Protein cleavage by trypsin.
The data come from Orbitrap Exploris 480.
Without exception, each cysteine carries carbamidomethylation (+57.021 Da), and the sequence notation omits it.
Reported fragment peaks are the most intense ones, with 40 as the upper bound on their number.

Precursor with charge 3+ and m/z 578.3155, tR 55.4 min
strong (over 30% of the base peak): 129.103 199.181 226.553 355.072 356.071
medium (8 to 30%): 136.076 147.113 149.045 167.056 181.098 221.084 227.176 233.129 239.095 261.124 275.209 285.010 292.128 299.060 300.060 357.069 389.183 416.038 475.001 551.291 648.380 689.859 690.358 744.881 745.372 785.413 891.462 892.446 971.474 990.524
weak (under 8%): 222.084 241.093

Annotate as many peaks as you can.
y1 +K 147.113; y2 +K 275.209; y5 +ELM 648.380; y7 +NE 891.462; y8 +V 990.524; y11^2 +PYQ 689.859; b2 +LL 227.176; y1-H2O 129.103; y9-NH3^2 551.291; y12-H2O^2 744.881; y12-NH3^2 745.372; a2 199.181; internal QPY 389.183; immonium Y 136.076; y11^2 M+1 690.358

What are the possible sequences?
1. LLQPYQVNEELMKK [confident]

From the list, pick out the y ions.
y1, y2, y5, y7, y8 and y11.

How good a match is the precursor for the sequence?
Calculated m/z 578.3149 implies an error of +1.0 ppm.

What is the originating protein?
Ornithine carbamoyltransferase (SAMN02745226_01553, A0A1M7T590), residues 248 to 261.

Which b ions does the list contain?
b2.